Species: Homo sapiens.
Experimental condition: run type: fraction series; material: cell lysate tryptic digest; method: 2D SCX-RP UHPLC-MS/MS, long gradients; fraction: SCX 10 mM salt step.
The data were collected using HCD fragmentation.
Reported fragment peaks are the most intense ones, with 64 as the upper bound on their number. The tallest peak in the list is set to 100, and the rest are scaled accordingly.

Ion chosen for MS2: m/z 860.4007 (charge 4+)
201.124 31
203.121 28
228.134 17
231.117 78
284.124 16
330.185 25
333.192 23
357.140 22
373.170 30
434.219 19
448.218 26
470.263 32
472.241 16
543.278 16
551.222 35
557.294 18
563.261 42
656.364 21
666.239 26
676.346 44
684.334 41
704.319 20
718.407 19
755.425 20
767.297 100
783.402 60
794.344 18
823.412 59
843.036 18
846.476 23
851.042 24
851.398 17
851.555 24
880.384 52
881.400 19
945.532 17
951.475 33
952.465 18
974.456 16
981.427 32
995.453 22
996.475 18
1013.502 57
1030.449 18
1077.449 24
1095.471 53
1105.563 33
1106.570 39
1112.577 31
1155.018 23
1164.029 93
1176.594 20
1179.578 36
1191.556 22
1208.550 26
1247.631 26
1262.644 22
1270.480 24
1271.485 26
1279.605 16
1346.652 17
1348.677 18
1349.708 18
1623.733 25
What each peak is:
551.222 → y4
666.239 → y5
767.297 → y6
880.384 → y7
981.427 → y8
1095.471 → y9
1208.550 → y10
1279.605 → y11
1623.733 → y15
1164.029 → y22 2+
231.117 → b2
330.185 → b3
1013.502 → b10
1112.577 → b11
1077.449 → y9-H2O
1155.018 → y22-H2O 2+
996.475 → b10-NH3
203.121 → a2
357.140 → int. PGSD
Assignment: VMVPATVSNNVPGSDFSIGADTALNTITDTC(cam)DR
Confidence: strong, 90%
Modifications: carbamidomethylation on C31
Precursor error: -9.9 ppm
Explained intensity: 40%
Bonds covered: 13 of 32
Protein: ATP-dependent 6-phosphofructokinase, platelet type (PFKP, Q01813)
Location: 533-565
Protein's organism: Homo sapiens
Neutral mass: 3437.574 Da
Order not shown by the fragments: V1-M2, P4-N10, P12-I18, G19-T22, T30-R33